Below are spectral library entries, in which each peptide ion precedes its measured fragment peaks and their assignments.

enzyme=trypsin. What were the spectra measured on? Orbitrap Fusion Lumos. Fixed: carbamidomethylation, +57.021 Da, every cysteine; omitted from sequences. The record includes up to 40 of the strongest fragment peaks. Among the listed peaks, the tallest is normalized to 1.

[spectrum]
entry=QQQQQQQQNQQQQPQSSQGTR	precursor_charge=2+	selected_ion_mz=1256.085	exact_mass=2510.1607
#m/z (Th)	Relative intensity	ion
138.055	0.06
146.091	0.04
148.135	0.05
168.065	0.04
175.119	0.04	y1
204.087	0.06
239.113	0.06	b2-H2O
240.097	0.14	b2-NH3
257.124	0.16	b2
276.165	0.04	y2
333.189	0.08	y3
351.129	0.05
367.172	0.08	b3-H2O
368.156	0.22	b3-NH3
385.183	0.14	b3
461.246	0.05	y4
462.167	0.04
495.230	0.06	b4-H2O
496.216	0.15	b4-NH3
513.241	0.06	b4
548.280	0.07	y5
610.259	0.05
624.271	0.12	b5-NH3
635.311	0.16	y6
752.339	0.06	b6-NH3
843.400	0.09	y8-NH3
860.419	1.00	y8
880.390	0.04	b7-NH3
970.453	0.07
988.478	0.20	y9
1099.510	0.11	y10-NH3
1116.538	0.13	y10
1158.524	0.46
1160.530	0.21
1227.570	0.04	y11-NH3
1239.549	0.04
1244.593	0.10	y11
1372.641	0.04	y12
1486.689	0.10	y13
1614.733	0.04	y14
ID confidence: 0.99

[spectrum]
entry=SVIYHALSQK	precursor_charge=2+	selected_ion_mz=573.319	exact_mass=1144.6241
#m/z (Th)	Relative intensity	ion
129.102	0.10	y1-H2O
143.081	0.09
147.113	0.08	y1
159.113	0.20	a2
171.076	0.11
173.128	0.12
187.108	0.15	b2
188.103	0.20
198.087	0.14
216.098	0.35
227.102	0.07
260.087	0.07
270.140	0.08
275.207	0.18
285.119	0.09
297.155	0.11
300.191	0.07	b3
303.130	0.09
315.165	0.07
384.186	0.06
390.234	0.09
398.201	0.08
455.213	0.14
503.320	0.09
546.325	0.10	y5
583.312	0.08
599.272	0.09
683.382	0.23	y6
729.413	1.00
844.441	0.06
846.446	0.29	y7
901.462	0.23
959.529	0.30	y8
988.493	0.61
1101.578	0.14
1145.627	0.19	precursor
1188.609	0.24
1299.643	0.08
1403.701	0.15
1502.776	0.07
ID confidence: 0.99